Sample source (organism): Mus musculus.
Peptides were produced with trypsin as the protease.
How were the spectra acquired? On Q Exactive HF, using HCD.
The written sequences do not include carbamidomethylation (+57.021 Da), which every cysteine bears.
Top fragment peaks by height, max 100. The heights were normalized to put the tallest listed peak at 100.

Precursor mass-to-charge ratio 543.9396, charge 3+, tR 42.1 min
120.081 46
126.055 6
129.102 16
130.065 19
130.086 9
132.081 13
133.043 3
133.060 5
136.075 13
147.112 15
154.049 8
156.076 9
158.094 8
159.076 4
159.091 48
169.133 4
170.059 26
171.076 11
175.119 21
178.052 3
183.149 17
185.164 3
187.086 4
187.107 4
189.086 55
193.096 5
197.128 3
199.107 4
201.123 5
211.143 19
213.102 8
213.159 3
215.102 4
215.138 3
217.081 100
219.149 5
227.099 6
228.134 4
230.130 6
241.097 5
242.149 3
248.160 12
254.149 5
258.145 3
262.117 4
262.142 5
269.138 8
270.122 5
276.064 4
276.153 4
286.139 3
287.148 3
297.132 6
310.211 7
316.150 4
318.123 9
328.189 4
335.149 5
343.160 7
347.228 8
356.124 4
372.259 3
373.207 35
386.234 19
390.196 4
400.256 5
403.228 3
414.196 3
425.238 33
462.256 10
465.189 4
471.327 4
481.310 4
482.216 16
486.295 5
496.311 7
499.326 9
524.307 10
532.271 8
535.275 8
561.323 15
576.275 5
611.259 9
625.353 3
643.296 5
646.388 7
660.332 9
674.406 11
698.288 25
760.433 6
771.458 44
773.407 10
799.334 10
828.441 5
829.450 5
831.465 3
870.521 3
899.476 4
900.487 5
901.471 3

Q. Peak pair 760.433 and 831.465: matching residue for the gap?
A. The interval measures 71.032 and matches alanine (A), residue mass 71.037.

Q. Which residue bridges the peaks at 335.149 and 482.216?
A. Between the peaks lies a gap of 147.067, matching phenylalanine (F), for which the residue mass is 147.068.

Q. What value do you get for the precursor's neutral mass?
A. 1628.797 Da. Working: subtract the proton mass 1.00728 from the m/z, then multiply by 3.

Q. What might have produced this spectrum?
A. KGTIVFNATSEFCR, probability 0.99

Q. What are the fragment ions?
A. {"120.08": "immonium F", "133.04": "immonium C(cam)", "158.09": "y1-NH3", "175.12": "y1", "297.13": "y4-H2O^2+", "318.12": "y2-NH3", "335.15": "y2", "372.26": "a4", "400.26": "b4", "465.19": "y3-NH3", "471.33": "a5", "481.31": "b5-H2O", "482.22": "y3", "499.33": "b5", "611.26": "y4", "646.39": "b6", "698.29": "y5", "760.43": "b7", "799.33": "y6", "831.47": "b8"}
Looks chimeric with: SEVPLVDVTK [z=2] - y1 147.11, b2 217.08, y2 248.16, b3 316.15, y3 347.23, y4 462.26, y5 561.32, b6 625.35, y6 674.41, y7 771.46, y8 870.52